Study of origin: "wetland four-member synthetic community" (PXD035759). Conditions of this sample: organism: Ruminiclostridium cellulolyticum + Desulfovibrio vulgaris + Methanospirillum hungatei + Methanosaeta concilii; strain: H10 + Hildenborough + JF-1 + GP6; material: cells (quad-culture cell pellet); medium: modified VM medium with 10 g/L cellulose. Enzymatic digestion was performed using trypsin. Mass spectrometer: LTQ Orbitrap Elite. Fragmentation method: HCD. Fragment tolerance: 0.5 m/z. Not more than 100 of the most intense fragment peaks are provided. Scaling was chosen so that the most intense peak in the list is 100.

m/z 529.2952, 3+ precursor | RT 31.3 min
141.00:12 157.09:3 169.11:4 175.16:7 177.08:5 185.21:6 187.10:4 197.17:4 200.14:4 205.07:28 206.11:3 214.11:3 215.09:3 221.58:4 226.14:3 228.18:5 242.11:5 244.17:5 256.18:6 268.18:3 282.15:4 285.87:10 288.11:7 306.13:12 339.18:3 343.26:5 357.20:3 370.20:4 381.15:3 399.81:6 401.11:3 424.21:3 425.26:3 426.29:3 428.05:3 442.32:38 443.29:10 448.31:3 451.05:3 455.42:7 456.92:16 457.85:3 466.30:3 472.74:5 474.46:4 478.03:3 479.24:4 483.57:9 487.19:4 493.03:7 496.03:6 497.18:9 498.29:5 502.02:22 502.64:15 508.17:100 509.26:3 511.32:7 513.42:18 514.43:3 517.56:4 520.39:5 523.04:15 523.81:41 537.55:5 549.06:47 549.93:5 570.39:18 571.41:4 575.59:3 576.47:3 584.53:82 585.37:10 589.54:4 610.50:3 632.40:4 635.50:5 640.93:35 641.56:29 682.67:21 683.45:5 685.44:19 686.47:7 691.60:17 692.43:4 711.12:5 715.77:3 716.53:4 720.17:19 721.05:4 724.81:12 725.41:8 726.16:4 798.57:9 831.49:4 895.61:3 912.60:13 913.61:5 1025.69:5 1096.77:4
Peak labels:
y1: 175.16
a2: 177.08
b2-H2O: 187.10
b2: 205.07
y2-H2O: 256.18
y5²⁺: 285.87
b3-H2O: 288.11
b3: 306.13
y7²⁺: 399.81
y4: 442.32
y4 isotope: 443.29
y8²⁺: 456.92
y9²⁺: 513.42
y10²⁺: 549.06
y5: 570.39
y5 isotope: 571.41
y11²⁺: 584.53
y12²⁺: 640.93
y13-H2O²⁺: 682.67
y6: 685.44
y6 isotope: 686.47
y13²⁺: 691.60
y14²⁺: 720.17
y7: 798.57
y8: 912.60
y8 isotope: 913.61
y9: 1025.69
y10: 1096.77
Matches:
* M(ox)GTLAALNLDKPAVR - 99%
Calculated mass: 1584.8658 Da
Precursor error: -1.3 ppm
Bonds covered: 12 of 14
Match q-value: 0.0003
From protein: FAD-dependent pyridine nucleotide-disulphide oxidoreductase (Ccel_2483, B8I646)
Residues: 304-318
Organism: Ruminiclostridium cellulolyticum
Order not fixed by the main ion series: P12-V14